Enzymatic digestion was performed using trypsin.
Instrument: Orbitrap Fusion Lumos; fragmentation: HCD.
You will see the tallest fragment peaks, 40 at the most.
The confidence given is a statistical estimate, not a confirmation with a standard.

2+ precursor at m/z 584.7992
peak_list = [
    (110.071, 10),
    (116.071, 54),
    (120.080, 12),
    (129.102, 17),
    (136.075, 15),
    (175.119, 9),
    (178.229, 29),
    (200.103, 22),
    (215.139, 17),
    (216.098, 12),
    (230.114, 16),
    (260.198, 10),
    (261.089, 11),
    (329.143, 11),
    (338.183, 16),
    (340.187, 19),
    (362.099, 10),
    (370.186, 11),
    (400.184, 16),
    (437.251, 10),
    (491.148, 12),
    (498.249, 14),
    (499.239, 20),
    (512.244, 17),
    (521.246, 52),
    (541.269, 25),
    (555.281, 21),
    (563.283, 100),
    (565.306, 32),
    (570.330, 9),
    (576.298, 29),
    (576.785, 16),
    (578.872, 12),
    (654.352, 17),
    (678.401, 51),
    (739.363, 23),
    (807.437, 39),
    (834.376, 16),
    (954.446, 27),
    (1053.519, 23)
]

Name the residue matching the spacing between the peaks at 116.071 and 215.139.
The two peaks differ by 99.068; this matches valine (V), residue mass 99.068.

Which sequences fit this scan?
AQEAPLESQVP
Probability correct: 99%

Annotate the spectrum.
116.071 y1, 200.103 b2, 215.139 y2, 329.143 b3, 340.187 internal PLE, 400.184 b4, 541.269 y5-18, 555.281 internal PLESQ, 654.352 y6-18, 739.363 b7, 954.446 b9, 1053.519 b10
Probably co-isolated: DDMEIQVYR/2 at m/z 584.77, with 175.119 y1, 338.183 y2, 362.099 b3, 437.251 y3, 491.148 b4, 565.306 y4, 807.437 y6